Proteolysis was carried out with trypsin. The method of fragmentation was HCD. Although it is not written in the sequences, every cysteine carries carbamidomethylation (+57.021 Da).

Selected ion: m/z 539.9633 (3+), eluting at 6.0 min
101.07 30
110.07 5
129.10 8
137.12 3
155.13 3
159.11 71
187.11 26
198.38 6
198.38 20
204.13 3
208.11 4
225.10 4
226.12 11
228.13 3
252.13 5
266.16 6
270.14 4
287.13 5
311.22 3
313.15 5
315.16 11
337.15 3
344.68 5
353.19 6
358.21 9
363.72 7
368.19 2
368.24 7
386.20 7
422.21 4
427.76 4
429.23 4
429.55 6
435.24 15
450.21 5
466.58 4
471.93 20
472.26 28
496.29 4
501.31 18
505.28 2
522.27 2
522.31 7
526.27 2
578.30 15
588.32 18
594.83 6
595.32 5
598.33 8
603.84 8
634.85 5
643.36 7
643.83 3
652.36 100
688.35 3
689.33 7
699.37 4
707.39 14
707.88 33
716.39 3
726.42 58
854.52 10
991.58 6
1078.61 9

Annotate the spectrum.
501.31 = y4, 726.42 = y6 +PQ, 363.72 = y6²⁺, 854.52 = y7 +K, 427.76 = y7²⁺, 991.58 = y8 +H, 496.29 = y8²⁺, 1078.61 = y9 +S, 603.84 = y10²⁺ +Q, 652.36 = y11²⁺ +P, 435.24 = y11³⁺, 716.39 = y12²⁺ +Q, 187.11 = b2 +SV, 315.16 = b3 +Q, 129.10 = y1-H2O, 594.83 = y10-H2O²⁺, 595.32 = y10-NH3²⁺, 643.36 = y11-H2O²⁺, 707.39 = y12-H2O²⁺, 707.88 = y12-NH3²⁺, 159.11 = a2, 225.10 = int. SH, 226.12 = int. QP, 228.13 = int. VQ, 266.16 = int. HK, 313.15 = int. PQS, 353.19 = int. SHK, 450.21 = int. PQSH, 578.30 = int. PQSHK, 101.07 = imm(Q), 110.07 = imm(H)

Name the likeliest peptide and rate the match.
SVQPQSHKPQPTRK
Assignment confidence: very strong, 99%